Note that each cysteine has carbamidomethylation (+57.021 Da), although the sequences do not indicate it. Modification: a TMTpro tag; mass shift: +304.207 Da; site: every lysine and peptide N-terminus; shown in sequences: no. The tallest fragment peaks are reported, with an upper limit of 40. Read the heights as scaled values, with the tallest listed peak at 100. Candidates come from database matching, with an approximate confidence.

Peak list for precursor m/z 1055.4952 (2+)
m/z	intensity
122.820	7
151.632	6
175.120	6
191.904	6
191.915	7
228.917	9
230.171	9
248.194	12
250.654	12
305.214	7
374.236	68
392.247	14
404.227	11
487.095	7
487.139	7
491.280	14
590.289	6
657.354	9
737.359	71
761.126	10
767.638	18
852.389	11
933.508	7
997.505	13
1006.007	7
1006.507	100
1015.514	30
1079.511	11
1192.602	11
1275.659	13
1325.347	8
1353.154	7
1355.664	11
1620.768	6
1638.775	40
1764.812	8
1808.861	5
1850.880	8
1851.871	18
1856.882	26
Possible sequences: {"S(ph)PGEYINIDFGEAGTR": "99%"}
Cleavages seen: 9 of 15 | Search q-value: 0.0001 | Taxon: Mus musculus | Observed mass: 2108.976 Da
Interpreted peaks: 175.120 y1 | 305.214 intact tag | 404.227 y4 | 590.289 y6 | 657.354 b4-H3PO4 | 737.359 y7 | 852.389 y8 | 933.508 b6-H3PO4 | 1006.507 precursor-H3PO4++ | 1079.511 y10 | 1192.602 y11 | 1275.659 b9-H3PO4 | 1355.664 y12 | 1620.768 y15-H2O | 1638.775 y15

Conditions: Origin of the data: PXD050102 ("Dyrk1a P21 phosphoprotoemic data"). Sample from Mus musculus. Conditions of this sample: material: whole brain; time: postnatal day 21; extract: phosphopeptide immunoaffinity enrichment. The digestion used trypsin. For these measurements the instrument was Orbitrap Fusion and fragmentation was done by HCD.